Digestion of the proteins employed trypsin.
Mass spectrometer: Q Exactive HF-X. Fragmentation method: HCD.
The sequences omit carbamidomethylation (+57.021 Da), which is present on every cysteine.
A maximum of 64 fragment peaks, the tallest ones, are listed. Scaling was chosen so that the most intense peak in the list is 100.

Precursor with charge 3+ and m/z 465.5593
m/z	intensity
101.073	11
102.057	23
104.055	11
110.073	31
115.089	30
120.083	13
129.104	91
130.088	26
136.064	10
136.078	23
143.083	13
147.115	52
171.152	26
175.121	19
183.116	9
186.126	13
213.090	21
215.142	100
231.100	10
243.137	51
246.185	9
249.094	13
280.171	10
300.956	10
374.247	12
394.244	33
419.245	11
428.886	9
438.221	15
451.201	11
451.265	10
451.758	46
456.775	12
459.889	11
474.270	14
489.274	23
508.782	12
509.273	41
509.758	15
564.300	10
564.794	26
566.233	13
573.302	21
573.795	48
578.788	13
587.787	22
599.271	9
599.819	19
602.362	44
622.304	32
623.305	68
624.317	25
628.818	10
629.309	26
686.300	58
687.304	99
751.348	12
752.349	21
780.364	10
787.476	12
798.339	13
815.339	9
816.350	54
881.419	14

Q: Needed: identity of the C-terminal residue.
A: Lysine, K.

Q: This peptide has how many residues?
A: 12 residues in total.

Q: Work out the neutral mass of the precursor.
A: Multiplying (m/z − 1.00728) by 3 gives a neutral mass of 1393.656 Da.

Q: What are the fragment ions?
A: {"y1": 147.115, "y2": 246.185, "y3": 374.247, "y4": 489.274, "y5": 602.362, "y7": 787.476, "y7++": 394.244, "y8++": 451.758, "y9++": 509.273, "y10++": 573.795, "y11++": 624.317, "b2": 249.094, "y1-H2O": 129.104, "y1-NH3": 130.088, "y10-H2O++": 564.794, "precursor-NH3+++": 459.889, "imm. Q": 101.073, "imm. E": 102.057, "imm. M": 104.055}

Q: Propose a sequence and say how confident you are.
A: M[Oxidation]TEDN[Deamidated]GKLDQVK (0.98)

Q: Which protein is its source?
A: CsbD family protein (CKN69_06385, A0A2R8A3H7, Carnobacterium divergens), residues 1 to 12.

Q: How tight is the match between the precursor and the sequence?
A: Theoretical m/z 465.5538; mass error +11.9 ppm.

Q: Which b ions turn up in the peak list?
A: b2.